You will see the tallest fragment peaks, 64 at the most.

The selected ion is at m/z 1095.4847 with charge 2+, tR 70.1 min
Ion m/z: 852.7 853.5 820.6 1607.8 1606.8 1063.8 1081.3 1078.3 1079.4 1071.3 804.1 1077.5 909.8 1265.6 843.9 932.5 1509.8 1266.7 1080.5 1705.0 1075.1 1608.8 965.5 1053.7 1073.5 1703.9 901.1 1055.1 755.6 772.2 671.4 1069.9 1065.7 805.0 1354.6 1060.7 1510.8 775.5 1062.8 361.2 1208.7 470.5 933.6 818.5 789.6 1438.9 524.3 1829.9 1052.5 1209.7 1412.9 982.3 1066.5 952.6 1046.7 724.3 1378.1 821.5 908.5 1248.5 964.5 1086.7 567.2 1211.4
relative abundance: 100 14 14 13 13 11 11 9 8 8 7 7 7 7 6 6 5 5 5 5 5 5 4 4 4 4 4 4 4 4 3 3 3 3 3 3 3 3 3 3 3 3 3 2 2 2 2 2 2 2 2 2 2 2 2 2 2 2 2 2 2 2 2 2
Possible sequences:
1. AWDNPPPFGEFNM[Oxidation]FYSVR: 0.90
Modified residues: oxidation on M13 | Formula: C103H136N24O28S | Calculated mass: 2188.9677 Da | Error: -5.8 ppm | Intensity explained: 53% | Bonds covered: 10 of 17 | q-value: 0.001 | Measured neutral mass: 2188.955 Da
Peak assignments: 361.2 -> y3; 524.3 -> y4; 567.2 -> b5-NH3; 671.4 -> y5; 755.6 -> y12++; 804.1 -> y13++; 818.5 -> y6; 852.7 -> y14++; 908.5 -> b8-NH3; 932.5 -> y7; 933.6 -> y7 iso1; 964.5 -> b9-H2O; 965.5 -> b9-NH3; 1208.7 -> y9; 1209.7 -> y9 iso1; 1248.5 -> y10-NH3; 1265.6 -> y10; 1266.7 -> y10 iso1; 1354.6 -> b12-H2O; 1509.8 -> y12; 1510.8 -> y12 iso1; 1606.8 -> y13; 1607.8 -> y13 iso1; 1703.9 -> y14; 1829.9 -> b15

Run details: Taxon: Trypanosoma brucei brucei TREU927. Digestion protease: trypsin. Analysis was carried out on LTQ Orbitrap Elite. Fragments were measured at unit resolution, so match them within 0.5 m/z.